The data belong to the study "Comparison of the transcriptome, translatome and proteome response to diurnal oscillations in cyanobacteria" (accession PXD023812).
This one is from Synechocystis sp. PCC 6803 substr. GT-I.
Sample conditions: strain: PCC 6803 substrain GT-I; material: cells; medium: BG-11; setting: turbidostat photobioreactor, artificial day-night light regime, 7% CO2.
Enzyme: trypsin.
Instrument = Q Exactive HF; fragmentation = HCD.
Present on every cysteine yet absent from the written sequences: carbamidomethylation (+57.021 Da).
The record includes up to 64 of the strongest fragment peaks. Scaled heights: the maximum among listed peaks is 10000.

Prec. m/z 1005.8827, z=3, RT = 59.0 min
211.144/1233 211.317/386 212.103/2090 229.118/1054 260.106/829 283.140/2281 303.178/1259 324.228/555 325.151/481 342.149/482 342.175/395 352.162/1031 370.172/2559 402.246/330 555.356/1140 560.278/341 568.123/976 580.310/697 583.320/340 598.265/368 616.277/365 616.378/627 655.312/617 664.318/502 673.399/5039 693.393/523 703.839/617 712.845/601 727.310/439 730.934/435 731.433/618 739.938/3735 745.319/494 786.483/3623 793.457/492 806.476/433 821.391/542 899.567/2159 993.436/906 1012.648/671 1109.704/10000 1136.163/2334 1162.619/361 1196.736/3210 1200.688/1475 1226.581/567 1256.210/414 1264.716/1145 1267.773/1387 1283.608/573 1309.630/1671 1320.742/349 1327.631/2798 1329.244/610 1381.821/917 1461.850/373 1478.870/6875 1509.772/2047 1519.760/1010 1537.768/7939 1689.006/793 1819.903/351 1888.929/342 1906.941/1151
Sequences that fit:
* EVMQQEPDRITPIPNASPLLLGTINLR - 0.99
Error: +1.3 ppm
Matched intensity: 89%
Bond coverage: 18 of 26
Source protein: Slr1043 protein (slr1043, P73007)
Organism: Synechocystis sp.
Labelled peaks:
211.144/1233(PI internal) 211.317/386(none) 212.103/2090(PN internal) 229.118/1054(b2) 260.106/829(MQ internal) 283.140/2281(PNA internal) 303.178/1259(none) 324.228/555(PLL internal) 325.151/481(none) 342.149/482(b3-H2O) 342.175/395(none) 352.162/1031(none) 370.172/2559(PNAS internal) 402.246/330(y3) 555.356/1140(y10 2+) 560.278/341(none) 568.123/976(none) 580.310/697(PIPNAS internal) 583.320/340(PDRIT internal) 598.265/368(b5-H2O) 616.277/365(b5) 616.378/627(y5) 655.312/617(b11-H2O 2+) 664.318/502(b11 2+) 673.399/5039(y6) 693.393/523(none) 703.839/617(b12-H2O 2+) 712.845/601(b12 2+) 727.310/439(b6-H2O) 730.934/435(y14-H2O 2+) 731.433/618(y14-H2O 2+ M+1) 739.938/3735(y14 2+) 745.319/494(b6) 786.483/3623(y7) 793.457/492(none) 806.476/433(none) 821.391/542(none) 899.567/2159(y8) 993.436/906(none) 1012.648/671(y9) 1109.704/10000(y10) 1136.163/2334(y21 2+) 1162.619/361(none) 1196.736/3210(y11) 1200.688/1475(y22 2+) 1226.581/567(b10) 1256.210/414(y23-NH3 2+) 1264.716/1145(y23 2+) 1267.773/1387(y12) 1283.608/573(none) 1309.630/1671(b11-H2O) 1320.742/349(none) 1327.631/2798(b11) 1329.244/610(none) 1381.821/917(y13) 1461.850/373(y14-NH3) 1478.870/6875(y14) 1509.772/2047(a13) 1519.760/1010(b13-H2O) 1537.768/7939(b13) 1689.006/793(y16) 1819.903/351(b16) 1888.929/342(b17-H2O) 1906.941/1151(b17)